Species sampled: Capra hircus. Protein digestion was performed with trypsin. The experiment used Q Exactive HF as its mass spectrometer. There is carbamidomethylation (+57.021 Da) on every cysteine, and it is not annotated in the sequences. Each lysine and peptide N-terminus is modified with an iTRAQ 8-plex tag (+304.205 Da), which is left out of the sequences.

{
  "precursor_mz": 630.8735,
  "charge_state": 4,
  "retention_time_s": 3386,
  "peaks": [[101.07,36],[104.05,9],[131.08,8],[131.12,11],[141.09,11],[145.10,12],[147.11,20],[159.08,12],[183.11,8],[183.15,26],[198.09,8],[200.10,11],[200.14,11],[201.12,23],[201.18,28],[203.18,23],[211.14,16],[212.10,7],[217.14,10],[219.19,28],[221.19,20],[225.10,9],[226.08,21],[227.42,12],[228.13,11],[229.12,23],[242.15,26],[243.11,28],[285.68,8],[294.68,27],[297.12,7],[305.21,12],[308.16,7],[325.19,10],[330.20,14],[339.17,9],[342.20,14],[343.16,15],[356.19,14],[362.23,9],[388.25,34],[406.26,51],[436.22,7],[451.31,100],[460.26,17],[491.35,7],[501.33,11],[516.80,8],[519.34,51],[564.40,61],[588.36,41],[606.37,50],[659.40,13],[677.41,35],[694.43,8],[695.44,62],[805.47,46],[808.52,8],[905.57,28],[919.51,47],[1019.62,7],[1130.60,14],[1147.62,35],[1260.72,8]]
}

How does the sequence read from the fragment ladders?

The precursor appears at m/z 630.8735 with charge 4+; its neutral mass is 2519.465 Da.

y ladder from the C-terminus, baseline water + proton = 19.018:
y1 451.31: +432.29 = K(+304.21)
y2 564.40: +113.09 = L/I
y3 695.44: +131.04 = M
y4 808.52: +113.08 = L/I
y5 905.57: +97.05 = P
y6 1019.62: +114.05 = N
Gap between the last y ion and the whole peptide (MH+): 1500.85 = a gap that this step does not resolve

b fragments, read from the N-terminus, starting with one proton (1.007):
b1 406.26: +405.25 = T with the terminal +304.21
b2 519.34: +113.08 = L/I
b3 606.37: +87.03 = S
b4 677.41: +71.04 = A
b5 805.47: +128.06 = Q
b6 919.51: +114.04 = N
b8 1147.62: +228.11 = a gap that may be D + L/I, or E + V, or M + P (this step gives no order)

Across the two ladders, b 1147.62 to the complement of y 1019.62: 354.24 = a gap that this step does not resolve

These steps get as far as TLSAQN[228.11][354.24]NPLMLK, leaving the gaps open. Each L may be isoleucine.

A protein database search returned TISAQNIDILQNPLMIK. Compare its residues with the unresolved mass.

ID accounts for the 228.11 gap (calc. 228.111).
ILQ accounts for the 354.24 gap (calc. 354.227).
Its calculated mass is 2519.461 Da, and the precursor gives 2519.465.

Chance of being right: 99%
Fragment matches: 451.31: y1; 564.40: y2; 695.44: y3; 808.52: y4; 905.57: y5; 1019.62: y6; 406.26: b1; 519.34: b2; 606.37: b3; 677.41: b4; 805.47: b5; 919.51: b6; 1147.62: b8; 501.33: b2-H2O; 588.36: b3-H2O; 659.40: b4-H2O; 1130.60: b8-NH3; 491.35: a2; 1260.72: p(2+); 131.08: internal-SA-CO; 159.08: internal-SA; 183.11: internal-IS-H2O; 183.15: internal-PL-CO; 200.10: internal-AQ; 200.14: internal-NI-CO; 201.12: internal-IS; 211.14: internal-PL; 212.10: internal-NP; 228.13: internal-NI; 229.12: internal-ID; 242.15: internal-LQ; 243.11: internal-QN; 342.20: internal-IDI; 343.16: internal-NID; 356.19: internal-QNI; 101.07: immonium Q; 104.05: immonium M; 305.21: cleaved tag